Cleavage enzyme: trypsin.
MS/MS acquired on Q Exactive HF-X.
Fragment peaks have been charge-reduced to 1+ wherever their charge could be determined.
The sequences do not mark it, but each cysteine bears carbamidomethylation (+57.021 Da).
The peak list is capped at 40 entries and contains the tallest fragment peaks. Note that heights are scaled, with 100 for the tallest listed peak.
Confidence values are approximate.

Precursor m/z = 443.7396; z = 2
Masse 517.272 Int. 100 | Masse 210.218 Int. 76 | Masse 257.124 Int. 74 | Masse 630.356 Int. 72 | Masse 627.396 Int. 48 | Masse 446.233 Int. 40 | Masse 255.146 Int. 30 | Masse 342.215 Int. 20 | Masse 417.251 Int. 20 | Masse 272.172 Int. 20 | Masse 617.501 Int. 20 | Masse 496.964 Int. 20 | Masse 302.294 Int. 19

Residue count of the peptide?
Number of residues: 9.

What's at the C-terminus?
Arginine [R].

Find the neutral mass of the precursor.
It comes to 885.465 Da, via (m/z − 1.00728) × 2.

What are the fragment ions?
y2 +PR 272.172, y4 +SS 446.233, y5 +A 517.272, y6 +I 630.356, b3 +AGQ 257.124, y2-NH3 255.146

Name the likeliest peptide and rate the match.
AGQIASSPR
Posterior probability: 99%

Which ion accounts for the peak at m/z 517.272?
mz=517.272; ion=y5; description=the last 5 residues (ASSPR), charge 1+

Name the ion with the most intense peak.
The signal at m/z 517.272 corresponds to y5, namely the last 5 residues (ASSPR), charge 1+.

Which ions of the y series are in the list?
y2, y4, y5 and y6.

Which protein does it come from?
Photosystem I iron-sulfur center (psaC, P31087, Picosynechococcus sp.), residues 36 to 44; number of other genes with the same peptide: 1.